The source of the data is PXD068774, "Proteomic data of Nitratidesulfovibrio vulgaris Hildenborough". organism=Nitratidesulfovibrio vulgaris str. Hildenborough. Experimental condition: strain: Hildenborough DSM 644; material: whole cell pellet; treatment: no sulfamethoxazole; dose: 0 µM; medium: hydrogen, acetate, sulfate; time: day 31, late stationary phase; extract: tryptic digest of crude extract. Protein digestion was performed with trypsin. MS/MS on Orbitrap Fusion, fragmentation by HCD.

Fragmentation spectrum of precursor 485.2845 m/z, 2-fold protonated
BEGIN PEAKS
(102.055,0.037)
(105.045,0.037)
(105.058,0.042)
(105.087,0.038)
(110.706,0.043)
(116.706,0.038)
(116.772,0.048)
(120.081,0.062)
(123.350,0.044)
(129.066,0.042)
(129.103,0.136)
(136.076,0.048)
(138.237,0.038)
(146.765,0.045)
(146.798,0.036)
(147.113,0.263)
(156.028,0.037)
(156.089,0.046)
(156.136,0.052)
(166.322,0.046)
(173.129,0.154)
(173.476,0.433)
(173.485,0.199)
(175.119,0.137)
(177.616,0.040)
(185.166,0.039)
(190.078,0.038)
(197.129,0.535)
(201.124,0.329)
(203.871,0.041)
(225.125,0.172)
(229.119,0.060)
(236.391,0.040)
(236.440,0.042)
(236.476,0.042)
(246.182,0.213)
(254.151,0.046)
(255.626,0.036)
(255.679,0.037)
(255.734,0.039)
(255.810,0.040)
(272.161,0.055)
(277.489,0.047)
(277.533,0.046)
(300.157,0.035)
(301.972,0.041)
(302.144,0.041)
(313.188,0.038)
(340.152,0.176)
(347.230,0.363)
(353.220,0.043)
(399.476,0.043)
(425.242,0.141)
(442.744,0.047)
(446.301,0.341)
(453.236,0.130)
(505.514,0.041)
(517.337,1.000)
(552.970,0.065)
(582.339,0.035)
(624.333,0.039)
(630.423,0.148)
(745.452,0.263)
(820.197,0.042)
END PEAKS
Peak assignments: 147.113 = y1 +K; 246.182 = y2 +V; 347.230 = y3 +T; 446.301 = y4 +V; 517.337 = y5 +A; 630.423 = y6 +L; 745.452 = y7 +D; 225.125 = b2 +(pyro)-QI; 340.152 = b3 +D; 453.236 = b4 +L; 129.103 = y1-H2O; 197.129 = a2; 425.242 = a4; 173.129 = VT-CO internal; 201.124 = VT internal; 229.119 = ID internal; 254.151 = AVT-H2O internal; 272.161 = AVT internal; 300.157 = DLA internal
Leading candidate: (pyro)-QIDLAVTVK (prob. 0.99)
PTMs: cyclisation to pyroglutamate on the N-terminus; Theoretical neutral mass: 968.5542 Da; Error: +0.2 ppm; Matched intensity: 64%; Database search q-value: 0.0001; Species: Nitratidesulfovibrio vulgaris; Precursor neutral mass: 968.554 Da; Residues whose order the peaks leave open: Q1-I2